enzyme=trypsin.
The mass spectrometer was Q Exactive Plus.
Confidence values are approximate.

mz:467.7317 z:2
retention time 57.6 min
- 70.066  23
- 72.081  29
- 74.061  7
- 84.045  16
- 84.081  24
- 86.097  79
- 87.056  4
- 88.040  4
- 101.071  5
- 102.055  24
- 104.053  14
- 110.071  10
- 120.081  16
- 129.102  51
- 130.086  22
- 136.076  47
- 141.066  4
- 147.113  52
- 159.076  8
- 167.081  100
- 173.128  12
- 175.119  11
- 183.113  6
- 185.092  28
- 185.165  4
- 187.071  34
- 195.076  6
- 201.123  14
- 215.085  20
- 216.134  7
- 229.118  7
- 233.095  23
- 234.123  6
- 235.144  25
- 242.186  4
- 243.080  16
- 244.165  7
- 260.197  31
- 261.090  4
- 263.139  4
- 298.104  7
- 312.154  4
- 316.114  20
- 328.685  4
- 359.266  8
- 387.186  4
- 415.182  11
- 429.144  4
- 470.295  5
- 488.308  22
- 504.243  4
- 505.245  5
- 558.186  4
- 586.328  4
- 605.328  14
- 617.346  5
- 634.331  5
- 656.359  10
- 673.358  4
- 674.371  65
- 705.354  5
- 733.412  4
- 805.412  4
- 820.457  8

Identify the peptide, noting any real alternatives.
EMGEEVLK
Estimated confidence: 99%

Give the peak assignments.
immonium V (72.081); immonium E-H2O (84.045); immonium K-NH3 (84.081); immonium L/I (86.097); a1 (102.055); immonium M (104.053); y1-H2O (129.102); y1-NH3 (130.086); y1 (147.113); int GE-CO (159.076); int GE (187.071); int EV-CO (201.123); int EV (229.118); a2 (233.095); y2-H2O (242.186); b2-H2O (243.080); y2 (260.197); b2 (261.090); int GEE-H2O (298.104); int GEE (316.114); y6-H2O 2+ (328.685); y3 (359.266); int GEEV (415.182); b4-H2O (429.144); y4-H2O (470.295); y4 (488.308); b5-H2O (558.186); y5 (617.346); y6-H2O (656.359); y6 (674.371); y7 (805.412)

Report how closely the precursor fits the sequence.
The deviation from the calculated m/z of 467.7311 is +1.2 ppm.